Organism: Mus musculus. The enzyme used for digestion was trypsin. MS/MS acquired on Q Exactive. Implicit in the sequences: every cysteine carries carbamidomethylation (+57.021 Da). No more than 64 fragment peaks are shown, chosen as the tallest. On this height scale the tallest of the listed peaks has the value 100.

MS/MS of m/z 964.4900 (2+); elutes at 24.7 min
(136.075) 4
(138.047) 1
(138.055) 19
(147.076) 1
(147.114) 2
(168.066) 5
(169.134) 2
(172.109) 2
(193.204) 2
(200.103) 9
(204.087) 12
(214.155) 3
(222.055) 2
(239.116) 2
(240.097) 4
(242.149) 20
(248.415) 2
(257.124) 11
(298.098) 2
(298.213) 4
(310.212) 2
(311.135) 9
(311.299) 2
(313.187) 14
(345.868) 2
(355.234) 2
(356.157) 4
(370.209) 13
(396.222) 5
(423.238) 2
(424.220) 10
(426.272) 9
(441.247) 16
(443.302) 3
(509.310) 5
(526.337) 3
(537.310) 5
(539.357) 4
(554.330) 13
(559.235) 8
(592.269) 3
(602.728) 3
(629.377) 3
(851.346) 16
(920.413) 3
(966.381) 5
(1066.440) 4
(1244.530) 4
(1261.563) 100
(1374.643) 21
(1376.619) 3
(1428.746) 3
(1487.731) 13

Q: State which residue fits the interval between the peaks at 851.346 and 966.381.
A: The interval measures 115.035 and matches aspartate (D), residue mass 115.027.

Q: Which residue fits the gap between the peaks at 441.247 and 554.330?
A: That is a gap of 113.083, so it matches leucine or isoleucine (L/I) (residue mass 113.084).

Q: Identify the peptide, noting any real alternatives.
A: LQQALLPVVDYEHCSR
Reliability: secure, 99%

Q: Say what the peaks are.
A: 1261.563 is y10, 1374.643 is y11, 242.149 is b2, 441.247 is b4, 851.346 is y6, 313.187 is int(QAL), 370.209 is b3, 1487.731 is y12, 554.330 is b5, 257.124 is int(QQ), 424.220 is b4-17, 200.103 is int(QA), 426.272 is int(QALL), 559.235 is y4, 966.381 is y7, 298.213 is int(ALL), 1244.530 is y10-17, 136.075 is imm(Y), 526.337 is a5, 214.155 is a2, 423.238 is b4-18, 310.212 is int(LPV), 298.098 is int(HC), 172.109 is int(QA-28)

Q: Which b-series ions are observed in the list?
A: b2, b3, b4 and b5.